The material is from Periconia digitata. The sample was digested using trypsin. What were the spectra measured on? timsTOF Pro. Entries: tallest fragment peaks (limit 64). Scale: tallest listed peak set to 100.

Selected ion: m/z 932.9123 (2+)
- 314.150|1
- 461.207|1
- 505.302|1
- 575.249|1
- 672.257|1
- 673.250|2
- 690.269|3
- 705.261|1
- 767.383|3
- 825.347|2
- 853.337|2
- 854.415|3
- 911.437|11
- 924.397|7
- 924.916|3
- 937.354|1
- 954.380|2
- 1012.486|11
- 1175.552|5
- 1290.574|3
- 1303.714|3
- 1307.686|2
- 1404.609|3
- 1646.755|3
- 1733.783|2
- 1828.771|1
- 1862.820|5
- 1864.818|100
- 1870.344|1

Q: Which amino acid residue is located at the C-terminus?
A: Residue: lysine (K).

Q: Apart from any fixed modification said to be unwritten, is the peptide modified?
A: No, there is none to report.

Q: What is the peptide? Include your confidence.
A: MSIENDYTGSDFSASLK (0.99)

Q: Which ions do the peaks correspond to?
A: {"1864.818": "prec", "911.437": "y9", "1012.486": "y10", "924.397": "prec-NH3++", "1175.552": "y11", "1646.755": "y15", "690.269": "b6", "854.415": "y8", "1290.574": "y12", "1404.609": "y13", "767.383": "y7", "673.250": "b6-NH3", "1733.783": "y16", "853.337": "b7", "954.380": "b8", "575.249": "b5", "505.302": "y5", "314.150": "b3-H2O", "672.257": "b6-H2O", "461.207": "b4", "937.354": "b8-NH3"}

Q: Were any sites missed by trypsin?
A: Missed cleavages: none.

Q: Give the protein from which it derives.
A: Mitochondrial import receptor subunit TOM40 (PDIGIT_LOCUS5689, A0A9W4XPI5), residues 156 to 172.